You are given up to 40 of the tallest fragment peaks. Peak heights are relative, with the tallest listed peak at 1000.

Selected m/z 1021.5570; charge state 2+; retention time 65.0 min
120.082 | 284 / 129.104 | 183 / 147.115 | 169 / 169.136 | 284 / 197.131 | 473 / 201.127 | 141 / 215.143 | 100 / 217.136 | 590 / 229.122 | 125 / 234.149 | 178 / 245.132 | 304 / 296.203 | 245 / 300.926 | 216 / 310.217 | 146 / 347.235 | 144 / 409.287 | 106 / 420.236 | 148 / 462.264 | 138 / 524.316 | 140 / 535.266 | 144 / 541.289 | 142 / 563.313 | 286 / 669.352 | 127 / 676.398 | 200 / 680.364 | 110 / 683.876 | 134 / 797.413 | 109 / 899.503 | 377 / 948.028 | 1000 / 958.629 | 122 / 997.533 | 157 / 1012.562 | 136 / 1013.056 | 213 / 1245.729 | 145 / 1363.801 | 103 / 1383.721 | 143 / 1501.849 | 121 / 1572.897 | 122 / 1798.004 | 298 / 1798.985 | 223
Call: FPPQAQQSIQQLLTDISK (prob. 0.90)
Modifications: none; Molecular formula: C91H148N24O29; Mass error: +7.4 ppm; Bonds covered: 13 of 17; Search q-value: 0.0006; Observed mass: 2041.099 Da
Fragment matches:
120.082 | 284 imm. F / 129.104 | 183 y1-18 / 147.115 | 169 y1 / 169.136 | 284 n/a / 197.131 | 473 n/a / 201.127 | 141 internal SI / 215.143 | 100 internal LT / 217.136 | 590 a2 / 229.122 | 125 internal DI / 234.149 | 178 y2 / 245.132 | 304 b2 / 296.203 | 245 n/a / 300.926 | 216 n/a / 310.217 | 146 n/a / 347.235 | 144 y3 / 409.287 | 106 n/a / 420.236 | 148 n/a / 462.264 | 138 y4 / 524.316 | 140 n/a / 535.266 | 144 n/a / 541.289 | 142 b5 / 563.313 | 286 y5 / 669.352 | 127 b6 / 676.398 | 200 y6 / 680.364 | 110 n/a / 683.876 | 134 n/a / 797.413 | 109 b7 / 899.503 | 377 y16^2 / 948.028 | 1000 y17^2 / 958.629 | 122 n/a / 997.533 | 157 b9 / 1012.562 | 136 precursor-18^2 / 1013.056 | 213 precursor-17^2 / 1245.729 | 145 y11 / 1363.801 | 103 n/a / 1383.721 | 143 n/a / 1501.849 | 121 y13 / 1572.897 | 122 y14 / 1798.004 | 298 y16 / 1798.985 | 223 n/a
Probable co-eluting peptide: VPVIDGSVTELTATLEKEVTVDEVNAAMK, charge 3, m/z 1020.21; its peaks: b2 197.131, b3 296.203, b4 409.287, y4 420.236, b5 524.316

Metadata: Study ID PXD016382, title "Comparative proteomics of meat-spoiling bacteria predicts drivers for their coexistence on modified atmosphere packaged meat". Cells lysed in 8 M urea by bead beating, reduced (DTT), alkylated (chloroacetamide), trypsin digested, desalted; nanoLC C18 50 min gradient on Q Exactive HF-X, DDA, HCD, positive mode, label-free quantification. The peptides result from digestion with trypsin. Note that the data were acquired on Q Exactive HF-X with HCD fragmentation.